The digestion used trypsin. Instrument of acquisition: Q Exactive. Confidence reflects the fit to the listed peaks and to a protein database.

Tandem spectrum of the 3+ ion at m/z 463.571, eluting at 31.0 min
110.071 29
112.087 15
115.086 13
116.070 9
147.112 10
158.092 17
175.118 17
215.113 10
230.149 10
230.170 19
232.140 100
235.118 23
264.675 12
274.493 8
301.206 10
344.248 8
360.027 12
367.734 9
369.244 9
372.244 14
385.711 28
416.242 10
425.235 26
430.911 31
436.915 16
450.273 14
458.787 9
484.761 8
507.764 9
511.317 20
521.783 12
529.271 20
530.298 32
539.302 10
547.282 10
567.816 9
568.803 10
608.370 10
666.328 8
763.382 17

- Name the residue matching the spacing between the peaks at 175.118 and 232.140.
  The gap comes to 57.022. The residue that fits is glycine (G), residue mass 57.021.

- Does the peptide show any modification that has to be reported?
  Yes. Modification entry: a TMT 6/10/11-plex tag on the N-terminus and phosphorylation on S6.

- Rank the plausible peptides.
  (+229.16)-AARPHS(+79.97)IDGR
Match probability: 0.99

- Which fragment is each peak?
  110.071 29 immonium H
112.087 15 immonium R-NH3
115.086 13 ?
116.070 9 ?
147.112 10 ?
158.092 17 y1-NH3+
175.118 17 y1+
215.113 10 y2-NH3+
230.149 10 ?
230.170 19 cleaved tag
232.140 100 y2+
235.118 23 int(PH)
264.675 12 b3++
274.493 8 ?
301.206 10 b1+
344.248 8 a2+
360.027 12 ?
367.734 9 ?
369.244 9 ?
372.244 14 b2+
385.711 28 ?
416.242 10 b6-H3PO4++
425.235 26 ?
430.911 31 parent-H3PO4+++
436.915 16 ?
450.273 14 ?
458.787 9 ?
484.761 8 ?
507.764 9 ?
511.317 20 b3-NH3+
521.783 12 ?
529.271 20 y5-H3PO4+
530.298 32 b8-H3PO4++
539.302 10 ?
547.282 10 ?
567.816 9 ?
568.803 10 ?
608.370 10 b4-NH3+
666.328 8 y6-H3PO4+
763.382 17 y7-H3PO4+

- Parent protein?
  Heterogeneous nuclear ribonucleoproteins A2/B1 (HNRNPA2B1, P22626), residues 80 to 89.

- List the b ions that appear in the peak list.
  b1, b2 and b3.

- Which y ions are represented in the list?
  y1 and y2.

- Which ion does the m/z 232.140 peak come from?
  Assignment for m/z 232.140: y2+, i.e. the last 2 residues (GR), charge 1+.